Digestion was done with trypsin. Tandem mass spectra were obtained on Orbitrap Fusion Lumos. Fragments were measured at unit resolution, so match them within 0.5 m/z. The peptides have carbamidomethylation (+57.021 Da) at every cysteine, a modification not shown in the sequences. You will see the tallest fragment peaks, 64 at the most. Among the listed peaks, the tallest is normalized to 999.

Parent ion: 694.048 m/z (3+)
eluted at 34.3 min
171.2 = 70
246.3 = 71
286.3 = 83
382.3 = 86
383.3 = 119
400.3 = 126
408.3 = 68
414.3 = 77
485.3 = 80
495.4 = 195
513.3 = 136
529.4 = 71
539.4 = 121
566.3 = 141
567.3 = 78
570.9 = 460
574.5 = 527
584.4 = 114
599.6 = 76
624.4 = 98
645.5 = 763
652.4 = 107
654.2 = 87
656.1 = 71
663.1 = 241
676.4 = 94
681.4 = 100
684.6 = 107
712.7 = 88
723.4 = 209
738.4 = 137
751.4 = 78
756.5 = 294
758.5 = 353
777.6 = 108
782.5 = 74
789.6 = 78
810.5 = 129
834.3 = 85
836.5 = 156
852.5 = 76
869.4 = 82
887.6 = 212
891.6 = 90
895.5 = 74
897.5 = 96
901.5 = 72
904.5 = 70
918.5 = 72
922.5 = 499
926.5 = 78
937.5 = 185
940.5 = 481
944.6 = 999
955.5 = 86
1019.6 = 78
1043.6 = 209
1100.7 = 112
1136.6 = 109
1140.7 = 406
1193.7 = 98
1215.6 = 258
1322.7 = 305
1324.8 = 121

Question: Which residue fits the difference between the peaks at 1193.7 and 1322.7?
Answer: Taking the difference yields 129.0, in agreement with glutamate (E), residue mass 129.0.

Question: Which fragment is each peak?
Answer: {"171.2": "b2", "246.3": "y2", "382.3": "b5-H2O", "400.3": "b5", "485.3": "a6", "495.4": "b6-H2O", "513.3": "b6", "566.3": "b7-H2O", "570.9": "y12 2+", "574.5": "y6", "584.4": "b7", "645.5": "y7", "663.1": "y14 2+", "738.4": "b9-H2O", "756.5": "b9", "758.5": "y8", "782.5": "b18 2+", "887.6": "y9", "891.6": "y19 2+", "922.5": "b11-H2O", "926.5": "y10-H2O", "940.5": "b11", "944.6": "y10", "955.5": "y21 2+", "1019.6": "b12-H2O", "1043.6": "y11", "1136.6": "b13", "1140.7": "y12", "1193.7": "b14", "1322.7": "b15", "1324.8": "y14"}

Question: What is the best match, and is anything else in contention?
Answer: AVGATIAGDPSPVGEIAGTAVVK
Estimated confidence: 99%
Other candidates: nothing close

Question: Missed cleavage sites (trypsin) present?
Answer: Missed cleavages: none.

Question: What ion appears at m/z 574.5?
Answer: The ion y6 accounts for m/z 574.5: the last 6 residues (GTAVVK), charge 1+.